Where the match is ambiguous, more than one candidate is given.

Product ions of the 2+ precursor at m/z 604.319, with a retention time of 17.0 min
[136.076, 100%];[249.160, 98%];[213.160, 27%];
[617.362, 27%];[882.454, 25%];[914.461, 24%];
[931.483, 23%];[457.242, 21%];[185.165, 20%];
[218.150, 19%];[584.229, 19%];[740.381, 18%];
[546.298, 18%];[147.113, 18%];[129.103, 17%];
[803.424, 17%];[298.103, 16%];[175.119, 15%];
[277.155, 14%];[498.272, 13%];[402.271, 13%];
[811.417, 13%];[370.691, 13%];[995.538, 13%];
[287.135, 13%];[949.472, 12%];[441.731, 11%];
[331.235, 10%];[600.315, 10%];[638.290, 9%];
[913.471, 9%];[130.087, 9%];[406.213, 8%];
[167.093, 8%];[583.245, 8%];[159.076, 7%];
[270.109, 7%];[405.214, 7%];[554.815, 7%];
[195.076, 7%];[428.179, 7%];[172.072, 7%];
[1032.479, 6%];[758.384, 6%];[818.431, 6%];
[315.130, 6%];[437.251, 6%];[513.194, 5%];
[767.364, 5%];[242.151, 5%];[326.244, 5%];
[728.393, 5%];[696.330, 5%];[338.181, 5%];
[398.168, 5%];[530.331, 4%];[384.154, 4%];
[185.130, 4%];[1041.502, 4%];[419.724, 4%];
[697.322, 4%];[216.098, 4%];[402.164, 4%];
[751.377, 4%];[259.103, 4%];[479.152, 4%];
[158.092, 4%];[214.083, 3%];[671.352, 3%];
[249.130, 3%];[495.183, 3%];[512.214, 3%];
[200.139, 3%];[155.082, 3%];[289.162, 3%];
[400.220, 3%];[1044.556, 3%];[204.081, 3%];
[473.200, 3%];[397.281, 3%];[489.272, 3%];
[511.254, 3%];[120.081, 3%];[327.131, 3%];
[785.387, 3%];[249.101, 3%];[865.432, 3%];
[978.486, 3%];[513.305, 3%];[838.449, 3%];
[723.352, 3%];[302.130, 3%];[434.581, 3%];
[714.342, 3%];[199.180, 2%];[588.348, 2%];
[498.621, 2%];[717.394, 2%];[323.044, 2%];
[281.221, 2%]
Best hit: YIQE(+57.02)SQALAK (highly likely)
Mods: carbamidomethylation on E4
Matched intensity: 50%
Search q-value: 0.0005
Observed mass: 1206.623 Da
Order taken from the database: none
Assignments: 129.103 -> y1-H2O; 130.087 -> y1-NH3; 136.076 -> immonium Y; 147.113 -> y1; 185.130 -> internal AL; 200.139 -> y2-H2O; 216.098 -> internal SQ; 218.150 -> y2; 242.151 -> internal IQ; 249.160 -> a2; 277.155 -> b2; 287.135 -> internal SQA; 315.130 -> internal QE(+57.02); 331.235 -> y3; 384.154 -> internal QE(+57.02)S-H2O; 400.220 -> internal SQAL; 402.164 -> internal QE(+57.02)S; 402.271 -> y4; 405.214 -> b3; 457.242 -> y8-H2O 2+; 473.200 -> internal E(+57.02)SQA; 513.305 -> y5-NH3; 530.331 -> y5; 617.362 -> y6; 803.424 -> y7; 913.471 -> y8-H2O; 914.461 -> y8-NH3; 931.483 -> y8; 1044.556 -> y9

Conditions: The peptides come from proteins digested with trypsin. Instrument: Q Exactive HF, HCD.